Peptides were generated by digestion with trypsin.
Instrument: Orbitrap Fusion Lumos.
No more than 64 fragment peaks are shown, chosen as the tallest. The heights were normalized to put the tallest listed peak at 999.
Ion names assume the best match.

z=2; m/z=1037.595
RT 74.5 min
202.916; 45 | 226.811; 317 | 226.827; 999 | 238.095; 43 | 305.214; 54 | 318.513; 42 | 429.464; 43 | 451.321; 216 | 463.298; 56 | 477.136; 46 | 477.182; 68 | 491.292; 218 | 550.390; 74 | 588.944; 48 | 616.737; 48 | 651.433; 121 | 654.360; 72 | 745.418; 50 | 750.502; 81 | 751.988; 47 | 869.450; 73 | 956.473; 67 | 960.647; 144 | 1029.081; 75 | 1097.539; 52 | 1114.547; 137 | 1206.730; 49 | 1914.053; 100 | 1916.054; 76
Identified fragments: y(1)+ at 451.32, y(2)+ at 550.39, y(3)+ at 651.43, y(4)+ at 750.50, y(6)+ at 960.65, b(1)+ at 491.29, b(2)+ at 654.36, b(4)+ at 869.45, b(5)+ at 956.47, b(7)+ at 1114.55, b(7)-NH3+ at 1097.54, a(1)+ at 463.30, precursor-NH3++ at 1029.08, whole tag at 305.21
Candidates: {"(tmtpro)-WYSQSGTPIVTVK(tmtpro)": "99%"}
Chemical formula: C84[13C]14H154N18[15N]4O26; Bonds covered: 9 of 12; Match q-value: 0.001; Measured neutral mass: 2073.175 Da